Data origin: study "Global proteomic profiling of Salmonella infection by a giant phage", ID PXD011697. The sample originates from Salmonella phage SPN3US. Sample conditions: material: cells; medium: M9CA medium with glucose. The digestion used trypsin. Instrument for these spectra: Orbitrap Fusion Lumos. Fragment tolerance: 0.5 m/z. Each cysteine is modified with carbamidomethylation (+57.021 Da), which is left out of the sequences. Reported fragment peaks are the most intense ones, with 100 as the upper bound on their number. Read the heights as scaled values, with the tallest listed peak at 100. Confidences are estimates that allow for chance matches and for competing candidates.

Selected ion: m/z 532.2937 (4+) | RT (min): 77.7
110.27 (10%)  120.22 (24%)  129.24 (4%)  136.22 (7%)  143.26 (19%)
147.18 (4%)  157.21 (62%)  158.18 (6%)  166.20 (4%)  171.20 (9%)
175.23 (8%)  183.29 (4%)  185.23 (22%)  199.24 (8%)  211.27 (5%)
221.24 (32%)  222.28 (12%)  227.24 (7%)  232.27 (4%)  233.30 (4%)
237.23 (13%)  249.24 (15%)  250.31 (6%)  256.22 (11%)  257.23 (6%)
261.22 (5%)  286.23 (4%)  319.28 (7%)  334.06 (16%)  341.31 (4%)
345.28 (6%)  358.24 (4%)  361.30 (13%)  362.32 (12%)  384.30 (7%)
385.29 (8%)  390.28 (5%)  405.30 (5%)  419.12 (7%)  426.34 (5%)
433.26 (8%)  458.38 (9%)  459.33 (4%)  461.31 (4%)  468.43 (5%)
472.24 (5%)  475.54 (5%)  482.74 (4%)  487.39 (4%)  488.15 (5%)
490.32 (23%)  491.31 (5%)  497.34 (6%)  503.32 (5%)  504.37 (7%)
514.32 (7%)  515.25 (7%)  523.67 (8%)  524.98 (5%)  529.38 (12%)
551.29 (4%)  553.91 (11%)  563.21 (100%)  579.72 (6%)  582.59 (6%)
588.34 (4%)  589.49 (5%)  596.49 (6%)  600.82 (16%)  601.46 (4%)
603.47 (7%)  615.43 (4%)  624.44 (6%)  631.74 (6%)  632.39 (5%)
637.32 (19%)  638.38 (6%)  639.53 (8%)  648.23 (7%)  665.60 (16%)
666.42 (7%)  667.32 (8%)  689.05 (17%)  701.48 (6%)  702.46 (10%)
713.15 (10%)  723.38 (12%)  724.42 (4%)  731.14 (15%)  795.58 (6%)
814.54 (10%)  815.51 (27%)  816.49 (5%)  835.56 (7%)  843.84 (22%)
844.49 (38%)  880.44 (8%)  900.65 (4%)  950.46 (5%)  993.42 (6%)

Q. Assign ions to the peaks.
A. y1 at 175.23 | y2 at 232.27 | y3 at 345.28 | y4 at 458.38 | y5 at 529.38 | y7 at 723.38 | y12++ at 665.60 | y15++ at 843.84 | y15+++ at 563.21 | y16+++ at 600.82 | b2 at 185.23 | b3 at 256.22 | b13++ at 702.46 | a2 at 157.21 | y6++ or b7++ at 334.06 | y13++ or b14++ at 731.14 | Imm-H at 110.27 | y7 M+1 at 724.42

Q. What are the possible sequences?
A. AIAALPEMHELNIGHAIIGR (firm)

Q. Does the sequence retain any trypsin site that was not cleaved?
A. No.